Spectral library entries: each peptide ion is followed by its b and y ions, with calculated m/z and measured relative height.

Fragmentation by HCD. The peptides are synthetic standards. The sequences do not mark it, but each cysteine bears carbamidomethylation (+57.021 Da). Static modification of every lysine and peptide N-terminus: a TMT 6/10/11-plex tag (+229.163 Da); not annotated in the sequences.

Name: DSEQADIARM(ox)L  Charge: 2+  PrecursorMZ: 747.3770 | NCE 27
[279.137, 0.090] <y2>, [345.197, 0.330] <b1>, [432.229, 0.080] <b2>, [435.238, 0.030] <y3>, [506.276, 0.060] <y4>, [561.272, 0.160] <b3>
[608.312, 0.500] <b9(2+)>, [619.360, 0.960] <y5>, [681.830, 0.190] <b10(2+)>, [689.330, 0.080] <b4>, [734.387, 0.040] <y6>, [760.367, 0.080] <b5>
[805.424, 0.050] <y7>, [875.394, 1.000] <b6>, [933.482, 0.070] <y8>, [988.478, 0.090] <b7>, [1059.516, 0.070] <b8>, [1062.525, 0.030] <y9>
[1149.557, 0.120] <y10>

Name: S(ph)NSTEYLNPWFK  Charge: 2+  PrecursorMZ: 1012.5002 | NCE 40
[376.276, 1.000] <y1>, [397.169, 0.150] <b1>, [523.344, 0.710] <y2>, [709.423, 0.170] <y3>, [806.476, 0.960] <y4>, [828.334, 0.110] <b5>
[920.519, 0.230] <y5>, [991.397, 0.070] <b6>, [1033.603, 0.060] <y6>, [1196.667, 0.040] <y7>, [1218.524, 0.040] <b8>, [1325.709, 0.030] <y8>

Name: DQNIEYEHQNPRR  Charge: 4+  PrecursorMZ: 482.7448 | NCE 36
[175.119, 0.370] <y1>, [269.816, 0.030] <y6(3+)>, [335.691, 0.040] <y5(2+)>, [345.197, 0.210] <b1>, [404.220, 0.400] <y6(2+)>, [428.273, 0.030] <y3>
[468.742, 0.210] <y7(2+)>, [473.256, 0.570] <b2>, [550.273, 0.620] <y8(2+)>, [587.299, 1.000] <b3>, [614.794, 0.540] <y9(2+)>, [670.374, 0.030] <y5>
[671.337, 0.080] <y10(2+)>, [700.383, 0.130] <b4>, [829.425, 0.040] <b5>

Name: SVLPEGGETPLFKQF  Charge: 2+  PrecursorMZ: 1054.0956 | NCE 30
[317.202, 0.160] <b1>, [416.271, 0.530] <b2>, [529.355, 1.000] <b3>, [626.407, 0.010] <b4>, [651.403, 0.110] <y3>, [755.450, 0.100] <b5>
[789.922, 0.050] <y12(2+)>, [798.471, 0.080] <y4>, [812.472, 0.030] <b6>, [846.464, 0.020] <y13(2+)>, [869.493, 0.020] <b7>, [907.527, 0.120] <b13(2+)>
[971.556, 0.110] <b14(2+)>, [998.536, 0.050] <b8>, [1008.608, 0.170] <y6>, [1099.583, 0.060] <b9>, [1109.656, 0.050] <y7>, [1238.698, 0.010] <y8>
[1295.720, 0.020] <y9>, [1309.720, 0.020] <b11>, [1352.741, 0.060] <y10>, [1456.788, 0.020] <b12>, [1481.784, 0.010] <y11>, [1578.837, 0.200] <y12>
[1691.921, 0.020] <y13>

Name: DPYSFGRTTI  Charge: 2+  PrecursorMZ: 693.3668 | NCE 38
[132.102, 0.020] <y1>, [233.150, 0.060] <y2>, [334.197, 0.010] <y3>, [345.197, 1.000] <b1>, [442.250, 0.030] <b2>, [490.298, 0.010] <y4>
[526.772, 0.100] <b7(2+)>, [547.320, 0.020] <y5>, [605.313, 0.090] <b3>, [627.819, 0.050] <b9(2+)>, [692.345, 0.130] <b4>, [781.420, 0.050] <y7>
[839.414, 0.040] <b5>, [896.435, 0.040] <b6>, [944.484, 0.020] <y8>, [1041.536, 0.530] <y9>

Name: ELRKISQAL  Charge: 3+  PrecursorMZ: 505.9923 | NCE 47
[132.102, 0.646] <y1>, [203.139, 0.185] <y2>, [314.703, 0.246] <b3(2+)>, [359.213, 1.000] <b1>, [472.297, 0.461] <b2>, [493.332, 0.077] <b4(2+)>
[522.840, 0.185] <y7(2+)>, [549.874, 0.046] <b5(2+)>, [579.382, 0.200] <y8(2+)>, [593.390, 0.200] <b6(2+)>, [628.398, 0.369] <b3>, [657.419, 0.062] <b7(2+)>
[888.572, 0.046] <y6>